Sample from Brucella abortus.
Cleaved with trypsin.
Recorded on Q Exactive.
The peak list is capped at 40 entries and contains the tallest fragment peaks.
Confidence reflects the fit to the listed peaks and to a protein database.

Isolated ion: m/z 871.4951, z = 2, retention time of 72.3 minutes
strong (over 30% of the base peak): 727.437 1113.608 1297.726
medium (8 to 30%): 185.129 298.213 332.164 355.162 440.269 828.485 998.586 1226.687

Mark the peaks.
727.437 (y6+); 828.485 (y7+); 998.586 (y9+); 1113.608 (y10+); 1226.687 (y11+); 1297.726 (y12+); 185.129 (b2+); 298.213 (b3+); 332.164 (int IM(ox)A); 355.162 (int PEQ)

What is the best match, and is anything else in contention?
ALIM(ox)ALDGLTPEQILK, probability 99%

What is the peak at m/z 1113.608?
The peak at m/z 1113.608 comes from y10+, that is, the last 10 residues (DGLTPEQILK), charge 1+.

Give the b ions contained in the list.
b2 and b3.

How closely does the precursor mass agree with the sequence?
The calculated m/z is 871.4921, so the error is +3.5 ppm.

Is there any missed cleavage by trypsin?
No missed sites.